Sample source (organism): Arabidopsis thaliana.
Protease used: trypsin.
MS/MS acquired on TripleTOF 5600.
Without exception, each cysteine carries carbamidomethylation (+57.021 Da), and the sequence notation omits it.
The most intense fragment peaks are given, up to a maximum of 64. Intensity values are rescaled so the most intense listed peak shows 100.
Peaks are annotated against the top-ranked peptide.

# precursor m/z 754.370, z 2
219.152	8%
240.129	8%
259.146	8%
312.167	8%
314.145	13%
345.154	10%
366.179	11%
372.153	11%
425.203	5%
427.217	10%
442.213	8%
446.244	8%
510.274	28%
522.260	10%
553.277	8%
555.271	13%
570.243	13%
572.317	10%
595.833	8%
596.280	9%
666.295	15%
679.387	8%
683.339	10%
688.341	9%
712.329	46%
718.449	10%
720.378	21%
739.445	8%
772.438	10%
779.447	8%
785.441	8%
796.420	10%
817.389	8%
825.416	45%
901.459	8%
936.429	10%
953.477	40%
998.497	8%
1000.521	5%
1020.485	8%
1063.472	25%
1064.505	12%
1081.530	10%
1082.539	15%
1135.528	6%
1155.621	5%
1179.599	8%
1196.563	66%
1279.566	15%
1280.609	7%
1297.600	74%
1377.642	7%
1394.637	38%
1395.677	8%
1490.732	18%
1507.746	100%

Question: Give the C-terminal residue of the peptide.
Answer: Arginine, symbol R.

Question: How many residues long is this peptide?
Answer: The peptide is 13 residues long.

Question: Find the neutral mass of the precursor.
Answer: 1506.725 Da = 2 × (m/z − 1.00728).

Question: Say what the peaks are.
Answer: internal DQQ 372.153, b(4) 427.217, y(4) 510.274, b(5) 555.271, b(6) 683.339, y(6) 712.329, b(7) 796.420, y(7) 825.416, y(8)-NH3 936.429, y(8) 953.477, b(9) 998.497, y(9)-NH3 1064.505, y(9) 1081.530, y(10) 1196.563, y(11)-H2O 1279.566, y(11) 1297.600, y(12)-NH3 1377.642, y(12) 1394.637, prec 1507.746

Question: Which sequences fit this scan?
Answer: LPTDQQISDSFTR - 99%

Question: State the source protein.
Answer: AP-5 complex subunit mu (AP5M, Q8W0Z6), residues 50 to 62; number of other genes with the same peptide: 4.

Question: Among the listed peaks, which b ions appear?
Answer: b4, b5, b6, b7 and b9.

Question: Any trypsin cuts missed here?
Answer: None.

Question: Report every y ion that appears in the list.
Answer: y4, y6, y7, y8, y9, y10, y11 and y12.